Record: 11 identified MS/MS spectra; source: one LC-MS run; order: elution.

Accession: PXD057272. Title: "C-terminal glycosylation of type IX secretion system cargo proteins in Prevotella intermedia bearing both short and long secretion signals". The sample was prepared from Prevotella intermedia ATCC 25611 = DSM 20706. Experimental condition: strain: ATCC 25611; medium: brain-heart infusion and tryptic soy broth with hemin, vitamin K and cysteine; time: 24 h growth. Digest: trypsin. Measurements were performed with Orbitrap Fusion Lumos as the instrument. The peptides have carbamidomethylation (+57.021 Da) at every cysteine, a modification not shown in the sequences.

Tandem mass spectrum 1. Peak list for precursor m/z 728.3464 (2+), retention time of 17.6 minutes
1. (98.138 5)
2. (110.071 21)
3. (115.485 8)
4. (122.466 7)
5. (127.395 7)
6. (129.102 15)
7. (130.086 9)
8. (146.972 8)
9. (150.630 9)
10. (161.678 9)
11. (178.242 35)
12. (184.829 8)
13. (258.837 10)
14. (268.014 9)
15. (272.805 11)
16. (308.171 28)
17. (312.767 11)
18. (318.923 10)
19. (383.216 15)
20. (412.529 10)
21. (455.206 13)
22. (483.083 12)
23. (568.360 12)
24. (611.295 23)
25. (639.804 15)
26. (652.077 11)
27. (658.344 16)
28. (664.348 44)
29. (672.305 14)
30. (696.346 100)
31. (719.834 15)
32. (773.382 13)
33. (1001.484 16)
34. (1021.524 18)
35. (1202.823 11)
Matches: {"LGHM(ox)VEDKM(ox)HAR": "90%"}
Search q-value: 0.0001
Peaks accounted for:
Imm-H 110.07
b3 308.17
y3 383.22
b4 455.21
y5 658.34
parent-64(2+) 696.35
parent-17(2+) 719.83
y8 1001.48

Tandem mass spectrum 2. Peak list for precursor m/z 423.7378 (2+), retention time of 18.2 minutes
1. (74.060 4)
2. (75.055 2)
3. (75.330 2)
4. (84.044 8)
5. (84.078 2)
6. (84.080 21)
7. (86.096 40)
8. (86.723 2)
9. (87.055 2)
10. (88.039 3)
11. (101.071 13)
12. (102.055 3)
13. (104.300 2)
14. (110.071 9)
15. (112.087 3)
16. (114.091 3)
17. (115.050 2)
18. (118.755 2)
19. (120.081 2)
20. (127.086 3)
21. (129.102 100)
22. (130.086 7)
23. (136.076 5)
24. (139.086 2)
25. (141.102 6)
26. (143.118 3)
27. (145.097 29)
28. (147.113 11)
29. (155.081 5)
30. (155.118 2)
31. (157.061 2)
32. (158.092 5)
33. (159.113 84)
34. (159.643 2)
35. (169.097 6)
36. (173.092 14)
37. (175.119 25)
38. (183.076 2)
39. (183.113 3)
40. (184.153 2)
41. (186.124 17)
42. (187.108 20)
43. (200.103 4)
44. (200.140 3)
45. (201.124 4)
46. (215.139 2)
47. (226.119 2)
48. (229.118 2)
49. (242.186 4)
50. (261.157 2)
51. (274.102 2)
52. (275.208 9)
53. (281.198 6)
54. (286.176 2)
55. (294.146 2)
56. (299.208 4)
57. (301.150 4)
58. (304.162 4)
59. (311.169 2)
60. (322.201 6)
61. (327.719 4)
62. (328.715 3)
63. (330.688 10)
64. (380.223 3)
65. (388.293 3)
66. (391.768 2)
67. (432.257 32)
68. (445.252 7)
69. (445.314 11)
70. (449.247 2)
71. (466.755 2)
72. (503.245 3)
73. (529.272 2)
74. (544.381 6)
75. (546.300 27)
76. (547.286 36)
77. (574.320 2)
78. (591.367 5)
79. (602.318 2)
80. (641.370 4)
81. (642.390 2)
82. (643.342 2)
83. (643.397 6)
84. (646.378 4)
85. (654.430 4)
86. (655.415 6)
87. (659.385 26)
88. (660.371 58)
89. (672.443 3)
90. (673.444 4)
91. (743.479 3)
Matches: {"SVIDKER": "99%"}
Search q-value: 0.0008
Peaks accounted for:
Imm-E-18 84.04
Imm-K-17 84.08
Imm-L/I 86.10
Imm-D 88.04
Imm-E 102.06
Imm-R-17 112.09
y1-17 158.09
a2 159.11
b2-18 169.10
y1 175.12
b2 187.11
y2 304.16
y5(2+) 330.69
y6(2+) 380.22
y3 432.26
y4-18 529.27
y4 547.29
y5-17 643.34
y5 660.37
Apparently also in the isolation window: TAQVGLKK (2+, m/z 422.77): y1 147.11, b2 173.09, y2 275.21, b3 301.15, y3 388.29, y4 445.31, y5 544.38, y6 672.44, y7 743.48

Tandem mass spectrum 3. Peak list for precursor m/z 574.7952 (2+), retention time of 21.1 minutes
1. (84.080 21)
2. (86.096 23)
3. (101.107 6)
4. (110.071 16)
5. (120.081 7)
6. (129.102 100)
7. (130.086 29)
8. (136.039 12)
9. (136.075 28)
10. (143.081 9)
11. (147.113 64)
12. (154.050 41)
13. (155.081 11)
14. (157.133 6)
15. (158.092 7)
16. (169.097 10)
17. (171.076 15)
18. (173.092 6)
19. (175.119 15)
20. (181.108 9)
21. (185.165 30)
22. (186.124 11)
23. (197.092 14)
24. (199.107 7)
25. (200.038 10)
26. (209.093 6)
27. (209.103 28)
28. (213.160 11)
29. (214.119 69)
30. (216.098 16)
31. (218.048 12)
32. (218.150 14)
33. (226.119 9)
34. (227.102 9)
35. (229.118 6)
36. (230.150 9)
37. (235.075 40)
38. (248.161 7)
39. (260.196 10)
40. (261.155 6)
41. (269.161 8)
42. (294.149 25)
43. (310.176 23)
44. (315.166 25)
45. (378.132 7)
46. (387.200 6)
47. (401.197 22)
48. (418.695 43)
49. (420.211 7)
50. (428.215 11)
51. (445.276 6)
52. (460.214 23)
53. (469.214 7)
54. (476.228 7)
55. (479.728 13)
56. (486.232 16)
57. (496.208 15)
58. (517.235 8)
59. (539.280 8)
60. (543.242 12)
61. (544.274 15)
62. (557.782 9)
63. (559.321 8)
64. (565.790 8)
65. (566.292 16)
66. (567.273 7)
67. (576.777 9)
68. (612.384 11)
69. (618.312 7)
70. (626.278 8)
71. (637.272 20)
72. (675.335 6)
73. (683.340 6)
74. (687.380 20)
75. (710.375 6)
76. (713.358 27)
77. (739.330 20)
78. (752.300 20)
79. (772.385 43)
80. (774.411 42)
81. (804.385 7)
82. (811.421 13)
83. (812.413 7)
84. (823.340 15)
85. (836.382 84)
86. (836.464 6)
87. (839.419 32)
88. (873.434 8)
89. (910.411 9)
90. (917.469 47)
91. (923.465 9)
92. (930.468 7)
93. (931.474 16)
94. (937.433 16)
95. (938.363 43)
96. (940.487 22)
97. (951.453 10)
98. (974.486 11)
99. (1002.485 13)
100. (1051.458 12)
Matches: {"AHTRPFEYK": "98%"}
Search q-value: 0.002
Peaks accounted for:
Imm-K-17 84.08
Imm-K 101.11
Imm-H 110.07
Imm-F 120.08
y1-18 129.10
y1-17 130.09
Imm-Y 136.08
y1 147.11
a2 181.11
b2 209.10
y2 310.18
b7(2+) 420.21
y8(2+) 539.28
parent-18(2+) 565.79
parent-17(2+) 566.29
y5 683.34
b6 710.38
a7 811.42
b7 839.42
y7-17 923.47
y7 940.49
a8 974.49
b8 1002.49
Apparently also in the isolation window: VNTPGSVSDM(ox)K (2+, m/z 575.77): b2 214.12, y2 294.15, b3 315.17, y4 496.21, y7 739.33, y8 836.38, y9 937.43

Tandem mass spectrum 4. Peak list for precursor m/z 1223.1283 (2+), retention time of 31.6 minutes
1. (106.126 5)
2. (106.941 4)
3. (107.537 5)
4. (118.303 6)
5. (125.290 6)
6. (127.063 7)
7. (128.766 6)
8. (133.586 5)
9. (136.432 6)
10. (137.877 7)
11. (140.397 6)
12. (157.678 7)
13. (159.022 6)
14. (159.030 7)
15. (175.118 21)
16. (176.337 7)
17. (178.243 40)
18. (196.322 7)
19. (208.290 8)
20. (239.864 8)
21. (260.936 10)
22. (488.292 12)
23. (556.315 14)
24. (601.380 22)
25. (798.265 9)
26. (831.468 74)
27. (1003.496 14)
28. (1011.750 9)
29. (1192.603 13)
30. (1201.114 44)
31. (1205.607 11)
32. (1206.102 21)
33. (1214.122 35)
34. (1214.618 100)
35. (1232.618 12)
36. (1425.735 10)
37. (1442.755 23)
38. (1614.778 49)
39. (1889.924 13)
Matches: {"LTAGGRGEFNPLATNDTELGKQR": "90%"}
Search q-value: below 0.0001
Peaks accounted for:
y1 175.12
y4 488.29
b6 556.32
y5 601.38
y7 831.47
b10 1003.50
parent-18(2+) 1214.12
parent-17(2+) 1214.62
y11 1232.62
y13-17 1425.74
y13 1442.76
b16 1614.78
y17 1889.92

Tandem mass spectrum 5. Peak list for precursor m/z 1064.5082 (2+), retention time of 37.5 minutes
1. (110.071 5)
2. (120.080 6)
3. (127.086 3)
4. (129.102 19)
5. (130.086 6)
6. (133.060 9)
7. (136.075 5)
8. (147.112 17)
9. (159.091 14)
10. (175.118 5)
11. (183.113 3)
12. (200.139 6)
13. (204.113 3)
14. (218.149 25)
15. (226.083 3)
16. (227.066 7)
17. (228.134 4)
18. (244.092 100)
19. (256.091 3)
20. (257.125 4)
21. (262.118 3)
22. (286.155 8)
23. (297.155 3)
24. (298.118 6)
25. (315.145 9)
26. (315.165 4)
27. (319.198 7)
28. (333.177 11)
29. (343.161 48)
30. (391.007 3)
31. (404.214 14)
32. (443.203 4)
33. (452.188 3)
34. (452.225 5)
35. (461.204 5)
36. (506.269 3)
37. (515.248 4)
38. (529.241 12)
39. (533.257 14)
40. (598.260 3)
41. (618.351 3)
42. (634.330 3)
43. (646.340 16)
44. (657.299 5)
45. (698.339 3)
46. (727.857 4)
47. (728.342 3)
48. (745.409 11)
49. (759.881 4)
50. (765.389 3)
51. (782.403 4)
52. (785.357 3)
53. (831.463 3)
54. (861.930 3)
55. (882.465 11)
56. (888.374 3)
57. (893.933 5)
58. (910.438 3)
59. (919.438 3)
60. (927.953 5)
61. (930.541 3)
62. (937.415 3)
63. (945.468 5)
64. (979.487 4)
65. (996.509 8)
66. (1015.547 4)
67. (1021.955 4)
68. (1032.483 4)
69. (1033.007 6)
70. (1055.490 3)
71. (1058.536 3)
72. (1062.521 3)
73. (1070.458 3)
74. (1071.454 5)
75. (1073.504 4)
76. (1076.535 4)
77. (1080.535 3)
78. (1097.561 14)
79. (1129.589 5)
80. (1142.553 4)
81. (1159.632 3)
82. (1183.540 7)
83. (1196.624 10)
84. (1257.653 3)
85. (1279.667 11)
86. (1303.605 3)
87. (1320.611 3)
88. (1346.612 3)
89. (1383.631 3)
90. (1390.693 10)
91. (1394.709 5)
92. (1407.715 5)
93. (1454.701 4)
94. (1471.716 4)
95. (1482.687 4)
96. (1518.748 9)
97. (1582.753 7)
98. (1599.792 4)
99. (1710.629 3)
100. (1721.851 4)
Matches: {"DQVWQQM(ox)VTNHVLEADAK": "99%"}
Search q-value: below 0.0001
Peaks accounted for:
Imm-H 110.07
y1-18 129.10
y1-17 130.09
y1 147.11
Imm-W 159.09
y2-18 200.14
y2 218.15
b2-18 226.08
b2-17 227.07
internal-QV 228.13
b2 244.09
internal-QQ 257.13
internal-VW 286.16
internal-WQ 315.15
a3 315.17
y3 333.18
b3 343.16
y4 404.21
internal-WQQ 443.20
internal-VTNH 452.23
y5-18 515.25
b4 529.24
y5 533.26
y6 646.34
b5 657.30
y13-17(2+) 727.86
y7 745.41
b6 785.36
y8 882.47
y9-17 979.49
y9 996.51
y10-17 1080.54
y10 1097.56
y11 1196.62
y12-64 1279.67
y13-64 1407.72
y13-17 1454.70
y13 1471.72
b12 1482.69
y14-17 1582.75
y14 1599.79
y15-64 1721.85

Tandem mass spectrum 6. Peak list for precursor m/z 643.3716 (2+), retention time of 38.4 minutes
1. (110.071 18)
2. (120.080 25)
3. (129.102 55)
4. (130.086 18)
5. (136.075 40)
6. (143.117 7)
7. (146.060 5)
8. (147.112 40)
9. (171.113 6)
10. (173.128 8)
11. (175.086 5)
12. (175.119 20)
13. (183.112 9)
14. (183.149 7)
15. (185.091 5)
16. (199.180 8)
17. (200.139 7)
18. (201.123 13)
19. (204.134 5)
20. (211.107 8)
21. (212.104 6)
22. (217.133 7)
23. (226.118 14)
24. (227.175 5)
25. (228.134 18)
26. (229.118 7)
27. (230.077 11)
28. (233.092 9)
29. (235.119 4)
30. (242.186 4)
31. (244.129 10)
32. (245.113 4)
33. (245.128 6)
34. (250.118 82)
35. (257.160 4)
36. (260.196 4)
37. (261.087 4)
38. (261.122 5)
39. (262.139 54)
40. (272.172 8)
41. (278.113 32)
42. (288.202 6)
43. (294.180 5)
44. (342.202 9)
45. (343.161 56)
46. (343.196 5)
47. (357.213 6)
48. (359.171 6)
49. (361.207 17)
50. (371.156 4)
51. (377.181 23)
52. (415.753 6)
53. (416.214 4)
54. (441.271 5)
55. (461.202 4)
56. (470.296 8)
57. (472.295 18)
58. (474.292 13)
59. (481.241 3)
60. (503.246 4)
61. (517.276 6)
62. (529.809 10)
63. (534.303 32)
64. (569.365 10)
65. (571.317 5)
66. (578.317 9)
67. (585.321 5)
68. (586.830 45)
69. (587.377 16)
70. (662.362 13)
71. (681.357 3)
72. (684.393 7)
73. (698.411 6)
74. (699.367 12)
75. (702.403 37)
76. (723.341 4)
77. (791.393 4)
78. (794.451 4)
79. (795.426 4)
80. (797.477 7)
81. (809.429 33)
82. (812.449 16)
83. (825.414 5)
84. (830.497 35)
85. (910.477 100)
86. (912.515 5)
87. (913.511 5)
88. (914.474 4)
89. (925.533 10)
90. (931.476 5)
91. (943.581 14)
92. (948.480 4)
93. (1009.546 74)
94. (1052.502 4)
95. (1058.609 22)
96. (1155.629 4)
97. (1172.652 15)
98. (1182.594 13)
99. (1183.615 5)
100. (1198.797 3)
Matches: {"INDLKDLLVDK": "99%"}
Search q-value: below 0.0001
Peaks accounted for:
y1-18 129.10
y1-17 130.09
y1 147.11
a2 200.14
b2-17 211.11
b2 228.13
y2-18 244.13
y2-17 245.11
y2 262.14
internal-DLL 342.20
b3 343.16
y3-18 343.20
internal-DLK 357.21
y3 361.21
y7(2+) 415.75
internal-DLLV 441.27
internal-LKDL 470.30
y8(2+) 472.30
y4 474.29
y9(2+) 529.81
y5-18 569.37
y10-17(2+) 578.32
y10(2+) 586.83
y5 587.38
b6-18 681.36
y6-18 684.39
b6 699.37
y6 702.40
b7-17 795.43
b7 812.45
y7 830.50
b8 925.53
y8 943.58
y9 1058.61
y10-17 1155.63
y10 1172.65

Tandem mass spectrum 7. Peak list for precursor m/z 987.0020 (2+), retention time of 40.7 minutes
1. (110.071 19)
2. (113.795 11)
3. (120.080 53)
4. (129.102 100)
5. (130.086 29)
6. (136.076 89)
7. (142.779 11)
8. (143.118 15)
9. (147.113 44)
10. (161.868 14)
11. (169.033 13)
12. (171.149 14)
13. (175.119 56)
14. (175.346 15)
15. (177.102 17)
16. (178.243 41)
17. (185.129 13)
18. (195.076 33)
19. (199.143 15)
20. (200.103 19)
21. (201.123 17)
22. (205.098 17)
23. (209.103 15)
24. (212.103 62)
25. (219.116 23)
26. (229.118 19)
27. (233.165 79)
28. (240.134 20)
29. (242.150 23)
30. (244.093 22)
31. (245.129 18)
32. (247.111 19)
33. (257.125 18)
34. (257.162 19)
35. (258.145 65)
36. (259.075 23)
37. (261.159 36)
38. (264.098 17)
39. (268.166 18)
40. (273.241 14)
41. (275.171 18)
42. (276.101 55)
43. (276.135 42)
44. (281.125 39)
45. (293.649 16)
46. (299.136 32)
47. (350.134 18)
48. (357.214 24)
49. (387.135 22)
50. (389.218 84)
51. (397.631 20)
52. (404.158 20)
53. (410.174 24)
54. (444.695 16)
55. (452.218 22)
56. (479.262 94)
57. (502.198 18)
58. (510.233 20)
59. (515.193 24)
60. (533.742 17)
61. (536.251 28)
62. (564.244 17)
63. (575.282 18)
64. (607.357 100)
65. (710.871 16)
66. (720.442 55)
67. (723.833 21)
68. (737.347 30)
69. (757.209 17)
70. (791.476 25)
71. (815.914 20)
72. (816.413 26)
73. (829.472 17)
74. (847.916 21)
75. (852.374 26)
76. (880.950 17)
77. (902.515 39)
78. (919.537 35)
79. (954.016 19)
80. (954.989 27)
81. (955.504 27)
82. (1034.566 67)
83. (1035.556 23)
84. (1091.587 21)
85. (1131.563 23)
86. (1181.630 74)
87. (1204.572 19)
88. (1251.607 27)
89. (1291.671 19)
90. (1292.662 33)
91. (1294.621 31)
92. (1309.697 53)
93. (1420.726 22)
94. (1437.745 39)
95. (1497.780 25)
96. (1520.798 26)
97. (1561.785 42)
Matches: {"LFQM(ox)QQFDQALKGFQK": "99%"}
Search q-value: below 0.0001
Peaks accounted for:
Imm-F 120.08
y1-18 129.10
y1-17 130.09
y1 147.11
a2 233.17
y2-18 257.16
y2-17 258.15
b2 261.16
y2 275.17
b3 389.22
internal-QM(ox)Q 404.16
y4 479.26
b4 536.25
y5 607.36
y12-17(2+) 710.87
y6 720.44
y7 791.48
y14-18(2+) 847.92
y8-17 902.52
y8 919.54
y9 1034.57
y10 1181.63
y11-18 1291.67
y11-17 1292.66
y11 1309.70
y12-17 1420.73
y12 1437.75

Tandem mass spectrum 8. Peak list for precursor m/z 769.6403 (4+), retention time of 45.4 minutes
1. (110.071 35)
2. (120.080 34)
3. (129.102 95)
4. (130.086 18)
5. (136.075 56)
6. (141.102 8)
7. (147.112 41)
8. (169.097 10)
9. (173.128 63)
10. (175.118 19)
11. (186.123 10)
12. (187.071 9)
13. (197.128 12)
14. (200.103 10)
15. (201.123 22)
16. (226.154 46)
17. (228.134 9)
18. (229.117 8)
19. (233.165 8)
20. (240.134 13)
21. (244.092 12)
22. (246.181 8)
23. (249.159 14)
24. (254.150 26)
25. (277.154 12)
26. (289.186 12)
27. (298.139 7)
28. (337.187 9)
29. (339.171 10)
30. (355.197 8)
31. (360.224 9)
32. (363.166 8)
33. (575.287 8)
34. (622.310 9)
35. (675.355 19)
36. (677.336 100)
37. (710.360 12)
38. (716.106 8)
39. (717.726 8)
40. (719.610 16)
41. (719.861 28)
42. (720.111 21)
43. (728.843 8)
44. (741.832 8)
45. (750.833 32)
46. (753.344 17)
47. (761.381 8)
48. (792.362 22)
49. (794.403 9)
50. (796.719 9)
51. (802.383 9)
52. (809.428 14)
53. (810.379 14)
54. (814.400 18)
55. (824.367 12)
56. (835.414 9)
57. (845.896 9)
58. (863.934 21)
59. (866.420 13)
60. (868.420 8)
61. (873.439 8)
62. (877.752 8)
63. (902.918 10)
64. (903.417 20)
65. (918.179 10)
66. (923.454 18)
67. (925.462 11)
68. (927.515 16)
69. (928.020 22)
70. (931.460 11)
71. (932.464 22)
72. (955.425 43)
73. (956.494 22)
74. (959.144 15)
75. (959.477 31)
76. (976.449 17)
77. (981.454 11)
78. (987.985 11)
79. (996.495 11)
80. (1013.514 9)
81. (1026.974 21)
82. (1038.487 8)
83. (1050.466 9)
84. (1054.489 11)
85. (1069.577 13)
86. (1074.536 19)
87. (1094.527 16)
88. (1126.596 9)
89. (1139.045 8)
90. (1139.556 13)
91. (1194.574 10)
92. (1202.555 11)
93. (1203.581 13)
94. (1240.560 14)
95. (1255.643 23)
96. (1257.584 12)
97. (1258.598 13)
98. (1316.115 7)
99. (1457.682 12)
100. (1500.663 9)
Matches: {"TVKENVQEGVQHVYDALREYDEINVK": "99%"}
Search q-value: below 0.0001
Peaks accounted for:
Imm-H 110.07
y1-18 129.10
y1-17 130.09
Imm-Y 136.08
y1 147.11
a2 173.13
b2 201.12
y2 246.18
y3 360.22
y24(4+) 719.61
y24(4+) isotope 719.86
y24(4+) 2nd isotope 720.11
y20(3+) 802.38
y13(2+) 814.40
y21(3+) 835.41
b15(2+) 863.93
b22(3+) 868.42
y22(3+) 873.44
y15-18(2+) 923.45
y15(2+) 932.46
y24(3+) 959.14
y24(3+) isotope 959.48
y16-17(2+) 987.99
y16(2+) 996.50
y18(2+) 1074.54
y19(2+) 1139.05
y19(2+) isotope 1139.56
y20-17(2+) 1194.57
Apparently also in the isolation window: AQYPHIVFIGEVYDPNQYR (3+, m/z 770.38): y1 175.12, b2 200.10, b3 363.17, y5 677.34, b6 710.36, y6 792.36, b7 809.43, y7 955.43, b8 956.49, y8 1054.49, b9 1069.58, b10 1126.60, y10 1240.56, b11 1255.64

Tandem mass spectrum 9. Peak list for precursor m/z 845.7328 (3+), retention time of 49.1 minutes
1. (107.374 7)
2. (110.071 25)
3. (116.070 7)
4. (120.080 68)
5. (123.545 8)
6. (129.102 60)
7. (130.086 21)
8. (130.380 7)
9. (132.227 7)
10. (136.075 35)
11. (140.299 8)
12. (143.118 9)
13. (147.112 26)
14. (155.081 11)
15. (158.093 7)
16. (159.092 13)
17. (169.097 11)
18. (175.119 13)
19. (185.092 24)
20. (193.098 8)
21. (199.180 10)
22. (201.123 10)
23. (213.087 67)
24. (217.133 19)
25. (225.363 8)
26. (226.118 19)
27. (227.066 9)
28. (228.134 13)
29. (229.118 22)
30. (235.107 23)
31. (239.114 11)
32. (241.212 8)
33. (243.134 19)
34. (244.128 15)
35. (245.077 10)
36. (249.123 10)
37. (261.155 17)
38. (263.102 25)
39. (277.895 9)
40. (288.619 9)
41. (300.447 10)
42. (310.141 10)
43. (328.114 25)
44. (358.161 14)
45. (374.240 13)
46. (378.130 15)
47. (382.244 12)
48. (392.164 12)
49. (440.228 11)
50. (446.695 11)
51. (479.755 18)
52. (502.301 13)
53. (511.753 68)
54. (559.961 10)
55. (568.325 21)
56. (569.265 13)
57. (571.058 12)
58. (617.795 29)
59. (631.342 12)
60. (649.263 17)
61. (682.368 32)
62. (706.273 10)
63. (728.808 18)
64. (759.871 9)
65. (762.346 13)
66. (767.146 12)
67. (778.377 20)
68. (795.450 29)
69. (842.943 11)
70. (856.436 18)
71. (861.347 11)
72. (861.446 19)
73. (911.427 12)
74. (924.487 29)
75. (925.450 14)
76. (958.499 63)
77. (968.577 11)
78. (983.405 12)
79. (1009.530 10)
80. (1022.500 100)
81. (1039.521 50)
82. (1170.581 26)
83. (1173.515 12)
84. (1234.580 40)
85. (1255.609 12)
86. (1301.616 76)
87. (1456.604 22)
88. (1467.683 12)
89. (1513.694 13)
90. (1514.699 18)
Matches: {"KPGVWNLEDFDPDPFM(ox)EQLNK": "99%"}
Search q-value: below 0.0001
Peaks accounted for:
Imm-F 120.08
y1-18 129.10
y1-17 130.09
y1 147.11
internal-PG 155.08
Imm-W 159.09
internal-DP-28 185.09
internal-DP 213.09
internal-ED-18 227.07
internal-NL 228.13
internal-DF-28 235.11
internal-LE 243.13
y2-17 244.13
internal-ED 245.08
y2 261.16
internal-DF 263.10
internal-PDP 310.14
internal-DPD 328.11
internal-LED 358.16
y3 374.24
internal-DFD 378.13
b4 382.24
internal-PFM(ox) 392.16
internal-PGVW 440.23
y8-64(2+) 479.76
y4 502.30
y8(2+) 511.75
b5 568.33
y9(2+) 569.27
y10(2+) 617.80
y5 631.34
internal-PFM(ox)EQ 649.26
b6 682.37
internal-PFM(ox)EQL 762.35
y6 778.38
b7 795.45
y7-64 861.45
b8 924.49
y7 925.45
y8-64 958.50
y8 1022.50
b9 1039.52
y10-64 1170.58
y10 1234.58
b11 1301.62
b13 1513.69
b13 isotope 1514.70

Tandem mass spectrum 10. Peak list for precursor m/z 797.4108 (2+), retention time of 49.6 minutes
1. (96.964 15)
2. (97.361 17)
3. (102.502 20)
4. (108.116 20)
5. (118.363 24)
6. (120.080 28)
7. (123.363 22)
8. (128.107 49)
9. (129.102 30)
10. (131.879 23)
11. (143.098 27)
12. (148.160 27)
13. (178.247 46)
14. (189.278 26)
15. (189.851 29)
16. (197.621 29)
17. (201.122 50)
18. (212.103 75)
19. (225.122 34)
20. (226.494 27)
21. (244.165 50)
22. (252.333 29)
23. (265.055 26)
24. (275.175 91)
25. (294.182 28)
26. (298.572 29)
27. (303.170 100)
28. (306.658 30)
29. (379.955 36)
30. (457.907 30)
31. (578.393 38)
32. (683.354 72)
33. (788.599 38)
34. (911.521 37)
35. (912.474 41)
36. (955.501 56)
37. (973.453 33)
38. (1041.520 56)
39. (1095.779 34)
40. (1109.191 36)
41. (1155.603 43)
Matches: {"DLPNIEEVDKFFK": "90%"}
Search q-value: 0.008
Peaks accounted for:
Imm-F 120.08
y1-18 129.10
a2 201.12
y2 294.18
y11(2+) 683.35
y7 912.47
y8 1041.52

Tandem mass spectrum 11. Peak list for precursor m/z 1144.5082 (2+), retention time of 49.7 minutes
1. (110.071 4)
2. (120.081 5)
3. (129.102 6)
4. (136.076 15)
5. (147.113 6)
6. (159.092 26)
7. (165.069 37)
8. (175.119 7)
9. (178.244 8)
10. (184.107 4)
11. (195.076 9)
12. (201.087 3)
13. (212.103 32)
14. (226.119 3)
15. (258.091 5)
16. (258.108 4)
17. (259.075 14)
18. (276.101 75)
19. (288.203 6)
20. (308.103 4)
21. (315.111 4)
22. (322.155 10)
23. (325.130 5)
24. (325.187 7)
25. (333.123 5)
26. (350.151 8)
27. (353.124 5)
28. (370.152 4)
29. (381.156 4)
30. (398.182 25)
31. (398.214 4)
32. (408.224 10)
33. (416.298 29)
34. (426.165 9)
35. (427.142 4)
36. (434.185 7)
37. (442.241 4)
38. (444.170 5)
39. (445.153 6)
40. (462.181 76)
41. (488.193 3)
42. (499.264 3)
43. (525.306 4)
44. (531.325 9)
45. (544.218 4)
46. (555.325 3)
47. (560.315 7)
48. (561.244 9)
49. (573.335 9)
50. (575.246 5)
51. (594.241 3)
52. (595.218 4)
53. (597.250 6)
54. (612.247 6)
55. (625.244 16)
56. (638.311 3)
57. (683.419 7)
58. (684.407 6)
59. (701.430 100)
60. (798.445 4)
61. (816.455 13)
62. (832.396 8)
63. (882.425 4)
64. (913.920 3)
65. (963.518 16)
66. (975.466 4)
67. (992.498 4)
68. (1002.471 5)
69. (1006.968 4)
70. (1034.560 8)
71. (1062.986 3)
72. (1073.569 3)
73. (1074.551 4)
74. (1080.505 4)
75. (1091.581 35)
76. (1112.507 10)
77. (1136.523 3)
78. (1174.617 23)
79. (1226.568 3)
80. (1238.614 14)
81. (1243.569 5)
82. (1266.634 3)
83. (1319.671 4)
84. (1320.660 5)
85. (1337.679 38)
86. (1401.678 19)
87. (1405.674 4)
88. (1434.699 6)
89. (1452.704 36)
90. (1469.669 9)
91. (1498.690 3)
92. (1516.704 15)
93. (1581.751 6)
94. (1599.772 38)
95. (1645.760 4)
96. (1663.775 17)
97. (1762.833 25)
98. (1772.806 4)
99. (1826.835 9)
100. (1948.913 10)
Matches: {"M(ox)QWYFDYM(ox)GAFDGLDRLK": "99%"}
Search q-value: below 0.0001
Peaks accounted for:
Imm-F 120.08
y1-18 129.10
Imm-Y 136.08
y1 147.11
Imm-W 159.09
b2-64 212.10
b2-18 258.09
b2-17 259.08
b2 276.10
internal-WY-28 322.16
internal-WY 350.15
b3-64 398.18
y3 416.30
internal-YFD 426.17
a3 434.19
internal-GLDR 442.24
b3-18 444.17
b3-17 445.15
b3 462.18
y4 531.33
b4-64 561.24
a4 597.25
internal-WYFD 612.25
b4 625.24
y6-18 683.42
y6-17 684.41
y6 701.43
y7-18 798.45
y7 816.46
y14(2+) 832.40
y15(2+) 913.92
y8 963.52
y16(2+) 1006.97
y9 1034.56
y10-18 1073.57
y10-17 1074.55
y10 1091.58
parent-64(2+) 1112.51
y11-64 1174.62
y11 1238.61
y12-64 1337.68
y12 1401.68
y13-64 1452.70
y13-18 1498.69
y13 1516.70
y14-64 1599.77
y14-18 1645.76
y14 1663.78
y15-64 1762.83
y15 1826.84
y16-64 1948.91